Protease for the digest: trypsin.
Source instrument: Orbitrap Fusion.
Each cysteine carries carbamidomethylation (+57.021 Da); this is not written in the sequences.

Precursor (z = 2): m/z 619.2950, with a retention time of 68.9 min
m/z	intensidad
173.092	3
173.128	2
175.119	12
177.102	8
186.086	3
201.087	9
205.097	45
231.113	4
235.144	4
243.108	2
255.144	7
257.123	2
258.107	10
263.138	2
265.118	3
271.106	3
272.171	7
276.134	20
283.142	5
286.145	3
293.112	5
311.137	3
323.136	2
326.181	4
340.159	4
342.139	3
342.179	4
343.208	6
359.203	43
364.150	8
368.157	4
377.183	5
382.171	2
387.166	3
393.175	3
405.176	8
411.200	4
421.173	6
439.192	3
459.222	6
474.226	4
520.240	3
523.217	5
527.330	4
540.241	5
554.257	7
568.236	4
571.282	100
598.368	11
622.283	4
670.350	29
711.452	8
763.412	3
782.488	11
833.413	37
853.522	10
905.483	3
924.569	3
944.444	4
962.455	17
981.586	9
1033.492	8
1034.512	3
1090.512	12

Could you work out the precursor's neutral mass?
Multiplying (m/z − 1.00728) by 2 gives a neutral mass of 1236.575 Da.

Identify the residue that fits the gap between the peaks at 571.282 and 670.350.
Spacing 99.068 -> valine (V), residue mass 99.068.

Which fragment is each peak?
173.092 (internal AE-28); 175.119 (y1); 177.102 (a2); 201.087 (internal AE); 205.097 (b2); 235.144 (internal YV-28); 255.144 (y2-17); 258.107 (internal GAE); 263.138 (internal YV); 265.118 (internal EY-28); 272.171 (y2); 276.134 (b3); 286.145 (y5^2); 293.112 (internal EY); 342.179 (y3-17); 359.203 (y3); 364.150 (internal AEY); 377.183 (a4); 387.166 (b4-18); 405.176 (b4); 421.173 (internal GAEY); 474.226 (y4); 540.241 (a5); 554.257 (y5-17); 568.236 (b5); 571.282 (y5); 670.350 (y6); 833.413 (y7); 944.444 (y8-18); 962.455 (y8); 1033.492 (y9); 1090.512 (y10)

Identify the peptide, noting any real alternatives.
FGAEYVPDSPR
Estimated confidence: firm, 99%

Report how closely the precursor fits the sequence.
The m/z calculates to 619.2960, so the error is -1.7 ppm.

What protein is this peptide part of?
DNA topoisomerase 1 (topA, Q5LNX4, Ruegeria pomeroyi), residues 320 to 330.

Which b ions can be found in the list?
b2, b3, b4 and b5.